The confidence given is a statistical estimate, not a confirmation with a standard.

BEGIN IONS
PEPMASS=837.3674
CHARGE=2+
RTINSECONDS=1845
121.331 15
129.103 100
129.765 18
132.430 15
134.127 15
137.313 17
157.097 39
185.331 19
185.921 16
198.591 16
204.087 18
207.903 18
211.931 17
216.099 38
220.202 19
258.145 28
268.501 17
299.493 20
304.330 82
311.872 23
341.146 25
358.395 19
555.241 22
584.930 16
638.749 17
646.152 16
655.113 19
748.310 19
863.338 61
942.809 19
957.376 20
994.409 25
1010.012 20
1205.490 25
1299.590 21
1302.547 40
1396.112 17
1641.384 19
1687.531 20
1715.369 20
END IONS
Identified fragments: 129.103 is a2, 157.097 is b2, 258.145 is b3, 341.146 is int PDQ, 555.241 is int PDQVD, 748.310 is y6, 863.338 is y7, 1205.490 is y10, 1302.547 is y11
Top candidate: GVTNPDQVDNDQDEK
Reliability: probable
Modified residues: none | Precursor error: +1.6 ppm | Bond coverage: 6 of 14 | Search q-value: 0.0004 | Measured neutral mass: 1672.720 Da

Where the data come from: Cleaved with trypsin. Instrument = Q Exactive.